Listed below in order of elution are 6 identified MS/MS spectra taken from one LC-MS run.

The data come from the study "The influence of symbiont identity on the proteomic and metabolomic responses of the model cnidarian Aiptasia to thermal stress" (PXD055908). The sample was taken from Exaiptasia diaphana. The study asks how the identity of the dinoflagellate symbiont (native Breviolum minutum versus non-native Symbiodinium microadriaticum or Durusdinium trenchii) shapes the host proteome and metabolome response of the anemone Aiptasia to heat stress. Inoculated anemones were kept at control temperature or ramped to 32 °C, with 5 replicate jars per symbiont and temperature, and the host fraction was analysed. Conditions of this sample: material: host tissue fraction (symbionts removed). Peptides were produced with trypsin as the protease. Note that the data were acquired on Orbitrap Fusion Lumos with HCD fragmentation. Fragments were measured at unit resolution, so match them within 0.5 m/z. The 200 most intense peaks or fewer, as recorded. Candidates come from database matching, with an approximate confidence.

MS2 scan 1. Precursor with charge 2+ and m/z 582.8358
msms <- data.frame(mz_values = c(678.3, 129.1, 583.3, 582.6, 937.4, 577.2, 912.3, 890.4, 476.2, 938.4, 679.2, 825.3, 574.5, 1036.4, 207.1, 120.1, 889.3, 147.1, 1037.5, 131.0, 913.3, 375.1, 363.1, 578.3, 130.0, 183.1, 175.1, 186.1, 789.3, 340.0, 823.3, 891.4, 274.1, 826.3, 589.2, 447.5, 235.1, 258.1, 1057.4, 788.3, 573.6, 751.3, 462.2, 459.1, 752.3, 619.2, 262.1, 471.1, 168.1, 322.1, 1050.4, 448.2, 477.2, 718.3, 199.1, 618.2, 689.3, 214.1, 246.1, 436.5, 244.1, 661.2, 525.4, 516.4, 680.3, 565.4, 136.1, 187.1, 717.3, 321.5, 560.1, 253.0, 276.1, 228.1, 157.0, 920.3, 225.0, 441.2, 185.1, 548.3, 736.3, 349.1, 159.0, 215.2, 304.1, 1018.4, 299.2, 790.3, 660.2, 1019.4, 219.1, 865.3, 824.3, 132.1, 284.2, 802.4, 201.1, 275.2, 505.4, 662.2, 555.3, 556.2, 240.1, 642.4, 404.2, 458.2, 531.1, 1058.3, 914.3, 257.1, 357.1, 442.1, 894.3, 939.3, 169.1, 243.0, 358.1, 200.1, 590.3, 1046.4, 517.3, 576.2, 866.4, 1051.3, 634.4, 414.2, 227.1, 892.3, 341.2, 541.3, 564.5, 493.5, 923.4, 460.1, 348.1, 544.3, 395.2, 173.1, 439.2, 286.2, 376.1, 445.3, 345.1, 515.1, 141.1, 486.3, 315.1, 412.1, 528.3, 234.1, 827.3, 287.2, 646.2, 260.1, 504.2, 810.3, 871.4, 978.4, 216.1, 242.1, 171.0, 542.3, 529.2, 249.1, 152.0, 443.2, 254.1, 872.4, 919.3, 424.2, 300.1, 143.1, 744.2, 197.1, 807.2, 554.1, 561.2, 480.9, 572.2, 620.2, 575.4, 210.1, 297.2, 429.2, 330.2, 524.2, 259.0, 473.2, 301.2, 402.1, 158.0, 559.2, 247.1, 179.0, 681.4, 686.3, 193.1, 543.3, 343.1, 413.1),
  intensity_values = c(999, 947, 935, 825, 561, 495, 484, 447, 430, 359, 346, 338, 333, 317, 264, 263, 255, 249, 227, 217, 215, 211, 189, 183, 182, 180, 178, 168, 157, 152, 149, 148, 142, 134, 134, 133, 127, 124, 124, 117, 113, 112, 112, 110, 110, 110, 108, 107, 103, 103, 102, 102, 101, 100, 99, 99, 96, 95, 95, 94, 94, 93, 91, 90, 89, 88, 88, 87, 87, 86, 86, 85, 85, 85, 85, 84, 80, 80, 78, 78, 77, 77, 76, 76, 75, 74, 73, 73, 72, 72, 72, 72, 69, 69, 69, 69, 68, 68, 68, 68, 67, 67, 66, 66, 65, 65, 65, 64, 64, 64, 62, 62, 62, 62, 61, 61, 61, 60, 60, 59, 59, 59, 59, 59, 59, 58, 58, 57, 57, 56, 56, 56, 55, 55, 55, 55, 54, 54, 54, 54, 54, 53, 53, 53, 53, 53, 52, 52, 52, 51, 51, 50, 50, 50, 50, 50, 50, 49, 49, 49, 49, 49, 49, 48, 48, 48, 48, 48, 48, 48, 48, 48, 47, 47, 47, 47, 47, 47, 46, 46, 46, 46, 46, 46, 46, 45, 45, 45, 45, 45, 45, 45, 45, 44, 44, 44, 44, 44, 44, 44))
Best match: KVNSFLLSEK
Chance of being right: 0.99
Modifications: none | Formula: C53H89N13O16 | Calculated monoisotopic mass: 1163.6550 Da | Matched intensity: 24%
Labelled peaks: 129.1: y(1)-H2O | 937.4: y(8) | 476.2: y(4) | 938.4: y(8) isotope | 1036.4: y(9) | 120.1: immonium F | 889.3: b(8) | 147.1: y(1) | 1037.5: y(9) isotope | 363.1: y(3) | 823.3: y(7) | 589.2: y(5) | 258.1: y(2)-H2O | 459.1: y(4)-NH3 | 477.2: y(4) isotope | 718.3: y(6)-H2O | 689.3: b(6) | 276.1: y(2) | 228.1: b(2) | 920.3: y(8)-NH3 | 736.3: y(6) | 824.3: y(7) isotope | 802.4: b(7) | 590.3: y(5) isotope | 576.2: b(5) | 871.4: b(8)-H2O | 919.3: y(8)-H2O | 572.2: y(5)-NH3 | 210.1: b(2)-H2O | 559.2: b(5)-NH3

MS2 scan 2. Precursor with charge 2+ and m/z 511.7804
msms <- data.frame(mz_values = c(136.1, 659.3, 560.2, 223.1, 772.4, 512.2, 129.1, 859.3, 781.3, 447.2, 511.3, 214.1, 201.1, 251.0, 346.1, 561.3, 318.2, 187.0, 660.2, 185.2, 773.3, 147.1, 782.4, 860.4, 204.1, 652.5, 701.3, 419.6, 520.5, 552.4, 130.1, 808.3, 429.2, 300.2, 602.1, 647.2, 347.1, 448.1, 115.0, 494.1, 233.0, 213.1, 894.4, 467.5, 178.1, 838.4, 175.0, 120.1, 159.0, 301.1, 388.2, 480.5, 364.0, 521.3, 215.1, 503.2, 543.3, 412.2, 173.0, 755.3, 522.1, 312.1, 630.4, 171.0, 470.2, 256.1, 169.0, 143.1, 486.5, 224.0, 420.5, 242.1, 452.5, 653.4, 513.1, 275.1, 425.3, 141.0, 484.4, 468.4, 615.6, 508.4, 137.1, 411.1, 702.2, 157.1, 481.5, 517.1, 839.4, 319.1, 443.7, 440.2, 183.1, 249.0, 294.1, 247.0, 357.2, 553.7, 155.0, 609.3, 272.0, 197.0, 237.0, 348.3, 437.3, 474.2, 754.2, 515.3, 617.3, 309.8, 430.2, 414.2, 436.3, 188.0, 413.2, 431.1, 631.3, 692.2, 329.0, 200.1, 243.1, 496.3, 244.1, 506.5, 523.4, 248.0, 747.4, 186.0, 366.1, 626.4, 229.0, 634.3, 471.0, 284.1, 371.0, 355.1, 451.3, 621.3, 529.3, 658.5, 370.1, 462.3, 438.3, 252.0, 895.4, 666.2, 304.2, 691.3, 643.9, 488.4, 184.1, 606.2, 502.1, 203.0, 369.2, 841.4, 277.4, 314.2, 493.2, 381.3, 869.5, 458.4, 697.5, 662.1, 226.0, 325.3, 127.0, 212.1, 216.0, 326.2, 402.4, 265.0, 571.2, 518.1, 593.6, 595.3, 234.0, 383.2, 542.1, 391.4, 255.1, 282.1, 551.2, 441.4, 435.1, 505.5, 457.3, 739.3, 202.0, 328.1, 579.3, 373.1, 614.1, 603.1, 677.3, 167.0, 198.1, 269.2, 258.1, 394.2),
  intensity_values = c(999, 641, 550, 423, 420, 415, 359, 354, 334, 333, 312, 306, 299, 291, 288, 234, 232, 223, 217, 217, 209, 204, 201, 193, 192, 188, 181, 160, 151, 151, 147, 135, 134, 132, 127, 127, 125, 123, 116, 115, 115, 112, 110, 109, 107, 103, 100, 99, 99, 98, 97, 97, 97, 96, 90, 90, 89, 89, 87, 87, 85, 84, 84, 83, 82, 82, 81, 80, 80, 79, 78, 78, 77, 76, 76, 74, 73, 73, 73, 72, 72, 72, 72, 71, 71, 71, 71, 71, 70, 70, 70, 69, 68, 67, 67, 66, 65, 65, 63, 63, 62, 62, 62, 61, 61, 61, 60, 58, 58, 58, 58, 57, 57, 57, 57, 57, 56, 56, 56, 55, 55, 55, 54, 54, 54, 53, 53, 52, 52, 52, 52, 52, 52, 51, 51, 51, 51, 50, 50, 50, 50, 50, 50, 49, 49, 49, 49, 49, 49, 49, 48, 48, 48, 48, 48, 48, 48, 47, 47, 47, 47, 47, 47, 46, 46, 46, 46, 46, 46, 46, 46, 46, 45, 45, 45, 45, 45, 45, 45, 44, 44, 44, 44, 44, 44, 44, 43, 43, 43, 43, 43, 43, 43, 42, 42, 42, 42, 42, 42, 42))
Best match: YSLVIENGK
Chance of being right: 0.99
Modifications: none | Formula: C46H75N11O15 | Calculated monoisotopic mass: 1021.5444 Da | Matched intensity: 28%
Labelled peaks: 659.3: y(6) | 560.2: y(5) | 223.1: a(2) | 772.4: y(7) | 129.1: y(1)-H2O | 859.3: y(8) | 447.2: y(4) | 251.0: b(2) | 346.1: b(3)-H2O | 561.3: y(5) isotope | 318.2: y(3) | 187.0: y(2)-NH3 | 660.2: y(6) isotope | 773.3: y(7) isotope | 147.1: y(1) | 860.4: y(8) isotope | 204.1: y(2) | 448.1: y(4) isotope | 233.0: b(2)-H2O | 364.0: b(3) | 755.3: y(7)-NH3

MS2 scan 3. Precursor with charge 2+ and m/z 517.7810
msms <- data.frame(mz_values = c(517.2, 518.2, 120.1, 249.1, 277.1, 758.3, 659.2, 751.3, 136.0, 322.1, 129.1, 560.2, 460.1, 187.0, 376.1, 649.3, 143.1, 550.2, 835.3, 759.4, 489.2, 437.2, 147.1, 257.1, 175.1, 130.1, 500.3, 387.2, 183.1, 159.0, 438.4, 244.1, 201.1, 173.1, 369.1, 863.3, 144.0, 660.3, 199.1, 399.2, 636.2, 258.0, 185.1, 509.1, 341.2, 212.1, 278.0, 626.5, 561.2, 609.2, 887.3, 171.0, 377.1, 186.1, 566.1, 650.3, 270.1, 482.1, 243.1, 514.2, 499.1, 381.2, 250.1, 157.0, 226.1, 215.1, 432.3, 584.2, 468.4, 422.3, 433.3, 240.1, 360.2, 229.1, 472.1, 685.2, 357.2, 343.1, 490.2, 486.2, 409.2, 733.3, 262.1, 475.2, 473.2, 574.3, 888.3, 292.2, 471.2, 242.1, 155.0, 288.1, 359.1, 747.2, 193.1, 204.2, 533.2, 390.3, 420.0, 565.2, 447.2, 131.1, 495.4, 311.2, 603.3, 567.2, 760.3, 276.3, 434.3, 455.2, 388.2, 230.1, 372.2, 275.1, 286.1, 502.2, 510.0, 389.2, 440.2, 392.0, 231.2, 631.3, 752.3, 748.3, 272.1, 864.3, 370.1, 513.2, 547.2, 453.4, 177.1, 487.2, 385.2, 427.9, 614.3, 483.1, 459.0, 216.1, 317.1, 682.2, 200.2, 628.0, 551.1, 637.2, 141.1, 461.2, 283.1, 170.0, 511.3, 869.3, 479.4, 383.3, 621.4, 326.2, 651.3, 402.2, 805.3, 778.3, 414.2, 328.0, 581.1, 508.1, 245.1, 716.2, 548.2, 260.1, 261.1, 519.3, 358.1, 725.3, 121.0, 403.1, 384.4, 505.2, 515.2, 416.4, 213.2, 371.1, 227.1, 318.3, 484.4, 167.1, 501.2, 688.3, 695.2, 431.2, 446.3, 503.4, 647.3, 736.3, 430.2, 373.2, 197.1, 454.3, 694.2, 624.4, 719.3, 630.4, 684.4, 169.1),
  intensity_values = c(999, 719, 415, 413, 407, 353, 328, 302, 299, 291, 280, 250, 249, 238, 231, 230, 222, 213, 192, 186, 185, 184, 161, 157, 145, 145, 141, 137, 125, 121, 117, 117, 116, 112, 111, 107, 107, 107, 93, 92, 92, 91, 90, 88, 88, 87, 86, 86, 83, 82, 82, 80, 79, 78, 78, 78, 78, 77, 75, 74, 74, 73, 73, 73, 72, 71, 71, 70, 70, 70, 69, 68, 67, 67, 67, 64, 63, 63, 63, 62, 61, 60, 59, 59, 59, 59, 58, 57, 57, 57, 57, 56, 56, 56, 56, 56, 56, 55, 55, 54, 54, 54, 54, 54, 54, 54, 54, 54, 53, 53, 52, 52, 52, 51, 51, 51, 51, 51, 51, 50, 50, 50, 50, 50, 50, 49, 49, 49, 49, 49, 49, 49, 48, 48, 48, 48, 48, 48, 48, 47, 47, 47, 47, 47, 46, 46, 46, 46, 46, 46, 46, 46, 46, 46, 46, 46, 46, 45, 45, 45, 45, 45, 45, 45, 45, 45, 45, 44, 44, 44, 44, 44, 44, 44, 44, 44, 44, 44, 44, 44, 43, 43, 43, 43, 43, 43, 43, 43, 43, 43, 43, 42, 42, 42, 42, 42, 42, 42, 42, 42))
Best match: FEVVAINDK
Chance of being right: 0.98
Modifications: none | Formula: C47H75N11O15 | Calculated monoisotopic mass: 1033.5444 Da | Matched intensity: 18%
Labelled peaks: 249.1: a(2) | 277.1: b(2) | 758.3: y(7) | 659.2: y(6) | 129.1: y(1)-H2O | 560.2: y(5) | 376.1: y(3) or b(3) | 759.4: y(7) isotope | 489.2: y(4) | 147.1: y(1) | 660.3: y(6) isotope | 561.2: y(5) isotope | 887.3: y(8) | 490.2: y(4) isotope | 262.1: y(2) | 475.2: b(4)

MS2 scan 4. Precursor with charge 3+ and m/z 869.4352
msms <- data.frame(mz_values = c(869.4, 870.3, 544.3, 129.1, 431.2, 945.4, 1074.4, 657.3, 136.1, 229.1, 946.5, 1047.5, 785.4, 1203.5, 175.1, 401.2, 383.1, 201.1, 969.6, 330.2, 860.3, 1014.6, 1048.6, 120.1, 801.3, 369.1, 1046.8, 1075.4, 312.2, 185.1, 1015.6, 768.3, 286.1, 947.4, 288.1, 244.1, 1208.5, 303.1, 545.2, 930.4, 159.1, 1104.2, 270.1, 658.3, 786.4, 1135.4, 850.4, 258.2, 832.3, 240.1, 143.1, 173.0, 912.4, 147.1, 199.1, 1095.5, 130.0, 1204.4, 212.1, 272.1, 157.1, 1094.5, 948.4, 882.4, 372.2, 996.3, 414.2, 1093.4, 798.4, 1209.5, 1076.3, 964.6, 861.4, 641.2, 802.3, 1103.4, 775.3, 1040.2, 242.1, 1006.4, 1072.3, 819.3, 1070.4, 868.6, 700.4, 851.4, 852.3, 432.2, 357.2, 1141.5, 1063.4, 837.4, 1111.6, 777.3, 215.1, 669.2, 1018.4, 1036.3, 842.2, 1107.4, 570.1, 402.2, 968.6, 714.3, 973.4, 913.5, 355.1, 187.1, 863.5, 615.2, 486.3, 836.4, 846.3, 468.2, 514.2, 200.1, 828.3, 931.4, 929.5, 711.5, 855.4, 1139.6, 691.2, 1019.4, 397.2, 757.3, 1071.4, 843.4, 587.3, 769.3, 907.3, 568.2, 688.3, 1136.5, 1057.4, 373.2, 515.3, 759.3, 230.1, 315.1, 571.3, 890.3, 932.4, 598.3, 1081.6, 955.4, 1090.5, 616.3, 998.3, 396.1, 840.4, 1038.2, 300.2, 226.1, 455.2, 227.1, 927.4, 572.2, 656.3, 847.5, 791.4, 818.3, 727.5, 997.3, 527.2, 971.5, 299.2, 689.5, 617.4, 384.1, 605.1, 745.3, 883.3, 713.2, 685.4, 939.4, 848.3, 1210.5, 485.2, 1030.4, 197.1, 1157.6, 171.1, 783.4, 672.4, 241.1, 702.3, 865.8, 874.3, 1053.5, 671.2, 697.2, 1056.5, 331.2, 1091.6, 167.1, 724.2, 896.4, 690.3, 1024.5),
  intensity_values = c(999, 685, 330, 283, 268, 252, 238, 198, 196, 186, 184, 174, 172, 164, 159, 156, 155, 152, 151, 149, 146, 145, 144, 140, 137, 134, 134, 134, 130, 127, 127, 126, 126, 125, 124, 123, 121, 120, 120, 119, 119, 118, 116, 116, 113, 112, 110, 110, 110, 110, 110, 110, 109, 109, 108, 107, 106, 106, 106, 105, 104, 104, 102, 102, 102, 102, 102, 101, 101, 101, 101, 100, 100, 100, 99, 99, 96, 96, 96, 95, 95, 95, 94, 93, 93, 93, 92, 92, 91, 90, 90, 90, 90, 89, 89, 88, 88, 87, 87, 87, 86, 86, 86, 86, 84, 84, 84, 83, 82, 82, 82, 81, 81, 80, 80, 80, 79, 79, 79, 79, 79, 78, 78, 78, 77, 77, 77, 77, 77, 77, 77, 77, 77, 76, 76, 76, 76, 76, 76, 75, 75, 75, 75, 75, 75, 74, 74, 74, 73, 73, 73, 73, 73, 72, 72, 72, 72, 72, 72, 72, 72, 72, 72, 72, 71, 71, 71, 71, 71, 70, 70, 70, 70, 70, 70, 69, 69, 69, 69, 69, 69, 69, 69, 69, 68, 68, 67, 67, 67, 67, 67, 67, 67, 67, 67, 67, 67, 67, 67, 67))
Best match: LDTALTVEKGM(+15.99)DLEEC(+57.02)QIIQQR
Chance of being right: 0.99
Modifications: oxidation on M11 and carbamidomethylation on C16 | Formula: C108H184N30O40S2 | Calculated monoisotopic mass: 2605.2728 Da | Matched intensity: 19%
Labelled peaks: 544.3: y(4) | 431.2: y(3) | 945.4: y(7) | 1074.4: y(8) | 657.3: y(5) | 229.1: b(2) | 946.5: y(7) isotope | 785.4: y(6) | 1203.5: y(9) | 175.1: y(1) | 401.2: b(4) | 201.1: a(2) | 330.2: b(3) | 1075.4: y(8) isotope | 303.1: y(2) | 545.2: y(4) isotope | 786.4: y(6) isotope | 1204.4: y(9) isotope | 882.4: y(14)++ | 996.3: y(16)++ | 1103.4: y(18)++ | 432.2: y(3) isotope | 714.3: b(7) | 615.2: b(6) | 514.2: b(5) | 971.5: b(9) | 702.3: b(13)++

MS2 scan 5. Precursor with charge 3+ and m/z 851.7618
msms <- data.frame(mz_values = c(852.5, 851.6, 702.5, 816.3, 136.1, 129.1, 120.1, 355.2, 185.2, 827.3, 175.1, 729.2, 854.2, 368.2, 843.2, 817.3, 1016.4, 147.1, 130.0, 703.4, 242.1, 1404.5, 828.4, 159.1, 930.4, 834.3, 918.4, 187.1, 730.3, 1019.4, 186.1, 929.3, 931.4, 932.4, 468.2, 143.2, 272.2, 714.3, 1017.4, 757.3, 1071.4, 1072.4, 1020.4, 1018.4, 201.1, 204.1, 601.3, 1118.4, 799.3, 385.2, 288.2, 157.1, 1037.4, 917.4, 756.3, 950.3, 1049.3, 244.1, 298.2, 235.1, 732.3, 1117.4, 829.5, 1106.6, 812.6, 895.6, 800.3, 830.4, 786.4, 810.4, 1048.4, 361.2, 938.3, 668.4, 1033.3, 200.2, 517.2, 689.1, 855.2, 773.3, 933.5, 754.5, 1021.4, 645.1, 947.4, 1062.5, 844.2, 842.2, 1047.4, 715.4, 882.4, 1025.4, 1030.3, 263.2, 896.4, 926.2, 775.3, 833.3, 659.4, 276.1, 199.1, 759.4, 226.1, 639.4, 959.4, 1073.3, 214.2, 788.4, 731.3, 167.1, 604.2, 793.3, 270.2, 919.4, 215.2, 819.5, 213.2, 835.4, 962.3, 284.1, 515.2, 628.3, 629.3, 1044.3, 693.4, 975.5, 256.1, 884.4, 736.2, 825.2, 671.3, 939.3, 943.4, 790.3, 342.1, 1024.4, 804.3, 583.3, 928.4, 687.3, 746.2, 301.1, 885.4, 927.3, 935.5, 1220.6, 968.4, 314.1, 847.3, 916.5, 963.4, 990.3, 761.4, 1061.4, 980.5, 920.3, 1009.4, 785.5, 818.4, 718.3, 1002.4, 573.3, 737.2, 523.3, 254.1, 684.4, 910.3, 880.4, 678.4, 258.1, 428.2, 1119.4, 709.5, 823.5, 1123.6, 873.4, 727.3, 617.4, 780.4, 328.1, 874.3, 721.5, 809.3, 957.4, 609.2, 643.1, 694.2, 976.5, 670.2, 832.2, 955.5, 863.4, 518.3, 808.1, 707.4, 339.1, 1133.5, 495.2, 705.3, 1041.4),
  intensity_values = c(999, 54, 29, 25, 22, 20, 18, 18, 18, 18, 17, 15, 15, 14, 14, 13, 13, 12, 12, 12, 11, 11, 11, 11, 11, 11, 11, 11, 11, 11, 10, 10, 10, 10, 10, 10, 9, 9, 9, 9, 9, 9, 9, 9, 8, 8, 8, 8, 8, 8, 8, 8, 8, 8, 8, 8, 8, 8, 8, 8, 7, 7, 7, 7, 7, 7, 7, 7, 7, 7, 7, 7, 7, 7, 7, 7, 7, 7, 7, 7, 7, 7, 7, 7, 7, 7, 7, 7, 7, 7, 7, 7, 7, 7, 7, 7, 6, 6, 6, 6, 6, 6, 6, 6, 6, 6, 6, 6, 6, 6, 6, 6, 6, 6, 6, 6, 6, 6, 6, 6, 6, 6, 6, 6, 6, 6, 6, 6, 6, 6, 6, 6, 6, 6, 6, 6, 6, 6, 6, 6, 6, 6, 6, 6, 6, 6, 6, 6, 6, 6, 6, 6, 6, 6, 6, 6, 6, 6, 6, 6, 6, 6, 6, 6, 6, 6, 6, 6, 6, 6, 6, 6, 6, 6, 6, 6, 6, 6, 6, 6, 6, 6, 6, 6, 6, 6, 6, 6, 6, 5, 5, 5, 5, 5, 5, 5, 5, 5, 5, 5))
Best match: AYQTHILPFYTTTSISPDEVNR
Chance of being right: 0.99
Modifications: none | Formula: C115H173N29O37 | Calculated monoisotopic mass: 2552.2547 Da | Matched intensity: 9%
Labelled peaks: 816.3: y(7) | 136.1: immonium Y | 120.1: immonium F | 827.3: b(7) | 175.1: y(1) | 729.2: y(6) | 817.3: y(7) isotope | 1016.4: y(9) | 828.4: b(7) isotope | 1019.4: b(18)++ | 929.3: y(8) | 714.3: b(6) | 1017.4: y(9) isotope | 1071.4: b(9) | 157.1: y(1)-H2O | 235.1: b(2) | 1117.4: y(10) | 668.4: b(11)++ | 517.2: y(4) | 809.3: b(7)-H2O

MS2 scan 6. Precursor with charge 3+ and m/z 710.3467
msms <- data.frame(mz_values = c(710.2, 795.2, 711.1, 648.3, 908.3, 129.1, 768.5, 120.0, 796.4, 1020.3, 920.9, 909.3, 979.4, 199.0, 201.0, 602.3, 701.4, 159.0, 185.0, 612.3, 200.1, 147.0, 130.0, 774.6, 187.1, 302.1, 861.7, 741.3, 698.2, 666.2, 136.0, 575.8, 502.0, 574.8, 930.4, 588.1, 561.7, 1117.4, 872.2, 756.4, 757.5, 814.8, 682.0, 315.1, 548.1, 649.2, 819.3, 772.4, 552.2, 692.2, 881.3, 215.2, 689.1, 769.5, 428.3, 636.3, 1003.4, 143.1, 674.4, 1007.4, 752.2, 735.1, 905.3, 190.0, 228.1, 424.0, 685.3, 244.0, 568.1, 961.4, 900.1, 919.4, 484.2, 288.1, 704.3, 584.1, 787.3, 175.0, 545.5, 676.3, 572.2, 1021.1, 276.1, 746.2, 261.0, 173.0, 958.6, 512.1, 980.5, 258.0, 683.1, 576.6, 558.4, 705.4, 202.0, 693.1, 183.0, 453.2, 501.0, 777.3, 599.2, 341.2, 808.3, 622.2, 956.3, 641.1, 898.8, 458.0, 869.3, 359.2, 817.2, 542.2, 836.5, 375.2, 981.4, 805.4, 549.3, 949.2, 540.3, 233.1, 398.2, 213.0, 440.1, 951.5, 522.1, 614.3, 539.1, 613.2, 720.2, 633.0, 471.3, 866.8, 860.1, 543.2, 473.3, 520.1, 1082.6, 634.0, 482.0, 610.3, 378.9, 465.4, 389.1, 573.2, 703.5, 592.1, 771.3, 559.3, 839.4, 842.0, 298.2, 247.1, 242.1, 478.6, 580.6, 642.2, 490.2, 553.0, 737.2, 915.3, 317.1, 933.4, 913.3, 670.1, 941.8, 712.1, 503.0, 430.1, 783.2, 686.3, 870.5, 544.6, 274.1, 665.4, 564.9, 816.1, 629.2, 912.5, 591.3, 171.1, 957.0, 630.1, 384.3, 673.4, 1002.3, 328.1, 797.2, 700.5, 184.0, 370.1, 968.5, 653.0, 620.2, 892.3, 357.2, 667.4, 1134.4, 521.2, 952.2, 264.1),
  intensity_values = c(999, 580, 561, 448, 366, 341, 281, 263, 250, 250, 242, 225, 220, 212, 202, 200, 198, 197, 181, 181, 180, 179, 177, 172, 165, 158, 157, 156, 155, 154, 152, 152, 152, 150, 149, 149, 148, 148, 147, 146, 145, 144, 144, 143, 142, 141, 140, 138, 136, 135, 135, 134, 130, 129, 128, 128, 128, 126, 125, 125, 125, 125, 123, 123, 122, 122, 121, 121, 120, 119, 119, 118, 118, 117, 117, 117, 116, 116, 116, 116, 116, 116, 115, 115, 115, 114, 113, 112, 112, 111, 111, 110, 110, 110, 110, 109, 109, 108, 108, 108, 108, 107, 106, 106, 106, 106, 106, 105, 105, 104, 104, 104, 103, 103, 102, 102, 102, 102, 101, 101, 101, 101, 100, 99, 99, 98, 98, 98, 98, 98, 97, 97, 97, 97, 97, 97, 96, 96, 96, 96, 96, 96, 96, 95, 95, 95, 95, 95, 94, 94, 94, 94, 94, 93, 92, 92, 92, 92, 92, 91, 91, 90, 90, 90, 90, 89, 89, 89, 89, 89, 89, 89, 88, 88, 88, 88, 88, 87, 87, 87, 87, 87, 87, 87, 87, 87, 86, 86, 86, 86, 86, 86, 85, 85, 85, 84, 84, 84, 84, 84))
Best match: QYDWKDSNLALFGTDVEK
Chance of being right: 0.90
Modifications: none | Formula: C96H141N23O32 | Calculated monoisotopic mass: 2128.0113 Da | Matched intensity: 17%
Labelled peaks: 795.2: y(7) | 648.3: y(6) | 908.3: y(8) | 120.0: immonium F | 796.4: y(7) isotope | 1020.3: b(8)-NH3 | 909.3: y(8) isotope | 979.4: y(9) | 602.3: b(10)-H2O++ | 159.0: immonium W | 147.0: y(1) | 741.3: b(12)++ | 136.0: immonium Y | 575.8: b(9)++ | 649.2: y(6) isotope | 919.4: y(16)++ | 1021.1: b(8)-NH3 isotope | 276.1: y(2) | 980.5: y(9) isotope | 490.2: y(4) or y(9)++ | 274.1: b(2)-H2O